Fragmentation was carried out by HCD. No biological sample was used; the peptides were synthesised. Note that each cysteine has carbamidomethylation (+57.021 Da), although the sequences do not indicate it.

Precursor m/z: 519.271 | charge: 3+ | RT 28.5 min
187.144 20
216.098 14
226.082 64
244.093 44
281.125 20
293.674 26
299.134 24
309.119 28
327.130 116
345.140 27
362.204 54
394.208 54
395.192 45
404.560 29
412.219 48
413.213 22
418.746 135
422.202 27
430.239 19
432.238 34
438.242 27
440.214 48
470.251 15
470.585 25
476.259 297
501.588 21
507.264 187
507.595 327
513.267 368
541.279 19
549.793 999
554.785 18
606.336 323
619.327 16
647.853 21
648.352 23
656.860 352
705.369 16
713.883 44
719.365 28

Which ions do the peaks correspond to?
{"216.10": "a2", "226.08": "b2-H2O", "244.09": "b2", "293.67": "y5++", "327.13": "b3-H2O", "345.14": "b3", "362.20": "y6++", "404.56": "y10+++", "413.21": "y4-NH3", "418.75": "y7++", "430.24": "y4", "438.24": "y11+++", "440.21": "b4-H2O", "476.26": "y8++", "513.27": "precursor-H2O+++", "541.28": "y9-NH3++", "549.79": "y9++", "554.79": "b9-H2O++", "606.34": "y10++", "647.85": "y11-H2O++", "648.35": "y11-NH3++", "656.86": "y11++", "705.37": "y12-NH3++", "713.88": "y12++"}

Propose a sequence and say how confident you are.
ENTLFDIHRSPAR
Estimated probability: 99%